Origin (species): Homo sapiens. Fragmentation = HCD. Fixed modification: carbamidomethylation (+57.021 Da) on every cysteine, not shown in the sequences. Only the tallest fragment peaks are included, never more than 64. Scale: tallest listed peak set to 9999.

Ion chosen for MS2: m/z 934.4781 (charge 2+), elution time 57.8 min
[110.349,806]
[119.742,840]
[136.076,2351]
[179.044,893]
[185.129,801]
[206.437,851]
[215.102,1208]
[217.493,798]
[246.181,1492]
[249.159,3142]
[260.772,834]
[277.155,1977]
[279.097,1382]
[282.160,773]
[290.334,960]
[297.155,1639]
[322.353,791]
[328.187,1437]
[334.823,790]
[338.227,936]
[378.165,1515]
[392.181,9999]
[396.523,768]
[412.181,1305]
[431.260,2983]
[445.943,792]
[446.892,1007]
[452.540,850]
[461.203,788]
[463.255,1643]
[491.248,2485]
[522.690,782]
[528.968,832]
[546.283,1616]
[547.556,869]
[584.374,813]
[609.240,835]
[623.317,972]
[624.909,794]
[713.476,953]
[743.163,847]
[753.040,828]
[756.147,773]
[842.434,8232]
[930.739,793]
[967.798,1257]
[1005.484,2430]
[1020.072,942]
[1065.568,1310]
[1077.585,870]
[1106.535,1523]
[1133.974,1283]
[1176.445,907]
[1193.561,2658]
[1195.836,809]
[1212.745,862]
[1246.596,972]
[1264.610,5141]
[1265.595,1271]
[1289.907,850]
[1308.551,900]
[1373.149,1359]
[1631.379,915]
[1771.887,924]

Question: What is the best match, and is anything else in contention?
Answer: LYDVIASTYPAQN[+0.9840]GQVK, confident, 98%

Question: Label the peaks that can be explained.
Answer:
136.076  immonium Y
185.129  int. IA
215.102  int. DV
246.181  y2
249.159  a2
277.155  b2
279.097  int. YD
297.155  int. PAQ
328.187  int. DVI
378.165  int. YDV
392.181  b3
412.181  int. PAQN[+0.9840]
431.260  y4
463.255  a4
491.248  b4
546.283  y5
842.434  y8
1005.484  y9
1106.535  y10
1193.561  y11
1246.596  y12-H2O
1264.610  y12